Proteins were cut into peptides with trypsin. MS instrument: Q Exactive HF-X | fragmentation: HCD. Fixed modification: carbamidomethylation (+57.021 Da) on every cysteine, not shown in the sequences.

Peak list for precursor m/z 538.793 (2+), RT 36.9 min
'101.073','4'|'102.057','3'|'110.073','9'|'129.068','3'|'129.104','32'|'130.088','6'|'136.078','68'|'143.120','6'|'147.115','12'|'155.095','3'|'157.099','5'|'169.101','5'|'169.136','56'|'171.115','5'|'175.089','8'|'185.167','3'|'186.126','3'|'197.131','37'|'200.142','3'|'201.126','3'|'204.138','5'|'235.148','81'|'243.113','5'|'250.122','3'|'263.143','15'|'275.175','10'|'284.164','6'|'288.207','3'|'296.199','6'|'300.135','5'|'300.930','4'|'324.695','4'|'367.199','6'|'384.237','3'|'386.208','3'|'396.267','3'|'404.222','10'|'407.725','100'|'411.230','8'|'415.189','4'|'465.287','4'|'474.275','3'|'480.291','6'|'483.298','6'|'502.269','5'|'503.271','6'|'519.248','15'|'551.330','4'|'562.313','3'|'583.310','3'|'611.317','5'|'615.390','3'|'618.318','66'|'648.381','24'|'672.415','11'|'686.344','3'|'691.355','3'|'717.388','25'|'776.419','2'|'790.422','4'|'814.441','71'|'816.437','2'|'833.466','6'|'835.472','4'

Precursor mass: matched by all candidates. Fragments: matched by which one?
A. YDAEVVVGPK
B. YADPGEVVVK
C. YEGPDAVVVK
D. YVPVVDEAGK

Candidate D, YVPVVDEAGK. Looking at matched b and y ions, we get 1 for A, 1 for B, 1 for C and 10 for D.

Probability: 99%
Interpreted peaks: int. AG-CO 101.073 | immonium E 102.057 | int. AG 129.068 | y1-H2O 129.104 | y1-NH3 130.088 | immonium Y 136.078 | y1 147.115 | int. VP-CO 169.136 | y2-H2O 186.126 | int. VP 197.131 | y2 204.138 | a2 235.148 | b2 263.143 | y3 275.175 | int. VPV 296.199 | y4-H2O 386.208 | y4 404.222 | y8 2+ 407.725 | int. PVVD 411.230 | int. VDEA 415.189 | y5 519.248 | y6 618.318 | y7 717.388 | y8 814.441